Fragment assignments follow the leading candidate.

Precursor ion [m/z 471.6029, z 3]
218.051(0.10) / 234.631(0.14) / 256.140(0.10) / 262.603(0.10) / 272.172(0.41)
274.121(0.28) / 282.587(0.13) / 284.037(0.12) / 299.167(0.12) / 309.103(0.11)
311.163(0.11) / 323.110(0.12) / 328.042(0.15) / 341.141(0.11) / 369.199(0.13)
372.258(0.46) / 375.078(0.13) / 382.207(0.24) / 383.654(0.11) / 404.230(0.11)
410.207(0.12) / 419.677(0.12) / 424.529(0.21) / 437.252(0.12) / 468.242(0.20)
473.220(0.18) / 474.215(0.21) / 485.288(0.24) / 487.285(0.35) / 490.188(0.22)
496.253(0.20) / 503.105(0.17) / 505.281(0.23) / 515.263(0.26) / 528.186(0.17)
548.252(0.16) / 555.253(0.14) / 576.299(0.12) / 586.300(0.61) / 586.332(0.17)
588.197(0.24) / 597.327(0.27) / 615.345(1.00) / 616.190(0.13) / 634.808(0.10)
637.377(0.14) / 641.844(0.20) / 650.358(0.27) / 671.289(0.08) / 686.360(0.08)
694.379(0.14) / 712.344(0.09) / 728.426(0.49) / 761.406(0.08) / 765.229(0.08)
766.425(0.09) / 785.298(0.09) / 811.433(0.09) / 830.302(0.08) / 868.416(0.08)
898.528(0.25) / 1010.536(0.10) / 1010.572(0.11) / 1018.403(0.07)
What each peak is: 372.258 [y3], 487.285 [y4], 615.345 [y5], 728.426 [y6], 898.528 [y8], 650.358 [y11++], 274.121 [b2], 515.263 [b4], 586.300 [b5], 597.327 [y5-H2O], 299.167 [y5-H2O++], 505.281 [y9-NH3++], 641.844 [y11-NH3++]
Best hit: IC(+57.02)IQAVLQDKPK 99%
Mods: carbamidomethylation on C2 | Elemental formula: C62H109N17O18S | Calculated mass: 1411.7857 Da | Error: +0.8 ppm | Share of listed intensity explained: 40% | Backbone bonds with an ion: 8 of 11 | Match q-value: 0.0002 | Order not shown by the fragments: I3-Q4, K10-K12

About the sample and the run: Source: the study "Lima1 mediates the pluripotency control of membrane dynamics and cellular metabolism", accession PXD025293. Species sampled: Mus musculus. enzyme=trypsin. Instrument for these spectra: timsTOF Pro. Fragment peaks have been charge-reduced to 1+ wherever their charge could be determined.